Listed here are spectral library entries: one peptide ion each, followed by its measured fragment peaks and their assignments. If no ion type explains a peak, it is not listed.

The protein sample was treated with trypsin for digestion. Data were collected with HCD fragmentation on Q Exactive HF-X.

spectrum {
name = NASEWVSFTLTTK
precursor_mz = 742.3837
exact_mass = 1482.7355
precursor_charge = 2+
Mass,RA,ion
120.083,44,immonium F
129.104,24,y1-18
147.115,18,y1
158.094,79,a2
159.093,20,immonium W
186.090,100,b2
255.112,24,b3-18
349.213,19,y3
384.154,21,b4-18
797.450,69,y7
896.519,45,y8
1082.601,43,y9
1211.643,21,y10
1298.683,31,y11
}
Confidence: 0.99

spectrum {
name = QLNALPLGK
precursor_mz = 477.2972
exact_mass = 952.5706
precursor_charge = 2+
Mass,RA,ion
129.104,100,y1-18
130.089,11,y1-17
147.115,22,y1
186.126,5,y2-18
204.137,26,y2
214.158,18,a2
224.142,7,b2-18
225.126,7,b2-17
242.153,4,b2
268.169,6,int. PLG
317.223,6,y3
339.170,27,b3-17
409.222,8,b4-18
410.210,16,b4-17
414.276,64,y4
468.294,27,parent-18^2
522.310,13,b5-18
527.362,13,y5
598.398,8,y6
712.445,17,y7
}
Confidence: 0.99